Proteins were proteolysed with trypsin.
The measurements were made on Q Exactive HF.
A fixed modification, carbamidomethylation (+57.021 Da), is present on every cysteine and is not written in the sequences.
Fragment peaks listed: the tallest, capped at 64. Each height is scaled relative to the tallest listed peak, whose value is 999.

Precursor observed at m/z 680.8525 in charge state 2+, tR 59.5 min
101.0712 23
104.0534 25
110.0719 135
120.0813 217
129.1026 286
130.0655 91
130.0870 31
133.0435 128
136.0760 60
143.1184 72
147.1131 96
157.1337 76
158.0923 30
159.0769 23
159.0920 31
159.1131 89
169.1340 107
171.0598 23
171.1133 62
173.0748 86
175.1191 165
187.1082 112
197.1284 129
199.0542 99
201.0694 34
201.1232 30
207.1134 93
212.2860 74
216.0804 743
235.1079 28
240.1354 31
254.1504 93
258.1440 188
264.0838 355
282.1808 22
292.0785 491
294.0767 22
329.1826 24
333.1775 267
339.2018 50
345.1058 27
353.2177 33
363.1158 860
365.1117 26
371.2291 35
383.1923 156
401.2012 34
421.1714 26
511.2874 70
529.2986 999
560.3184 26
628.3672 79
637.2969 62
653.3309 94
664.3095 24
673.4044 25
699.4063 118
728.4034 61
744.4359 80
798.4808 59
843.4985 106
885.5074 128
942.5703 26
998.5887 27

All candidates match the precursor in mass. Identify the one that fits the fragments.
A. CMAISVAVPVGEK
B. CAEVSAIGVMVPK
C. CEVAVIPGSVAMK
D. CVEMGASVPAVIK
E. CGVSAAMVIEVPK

Answer: A (CMAISVAVPVGEK). The counts of b and y ions that match are 10 for A, 1 for B, 1 for C, 1 for D and 1 for E.

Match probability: 0.99
Fragment ions:
m/z 104.0534: imm M
m/z 129.1026: y_1-H2O
m/z 130.0870: y_1-NH3
m/z 133.0435: a_1
m/z 143.1184: internal VA-CO
m/z 147.1131: y_1
m/z 159.1131: internal SV-CO
m/z 169.1340: internal VP-CO
m/z 171.1133: internal VA
m/z 187.1082: internal SV
m/z 197.1284: internal VP
m/z 201.1232: internal IS
m/z 254.1504: internal PVG
m/z 258.1440: y_2-H2O
m/z 264.0838: a_2
m/z 292.0785: b_2
m/z 333.1775: y_3
m/z 345.1058: b_3-H2O
m/z 353.2177: internal VPVG
m/z 363.1158: b_3
m/z 371.2291: internal AISV
m/z 383.1923: internal PVGE
m/z 511.2874: y_5-H2O
m/z 529.2986: y_5
m/z 628.3672: y_6
m/z 699.4063: y_7
m/z 798.4808: y_8
m/z 885.5074: y_9
m/z 998.5887: y_10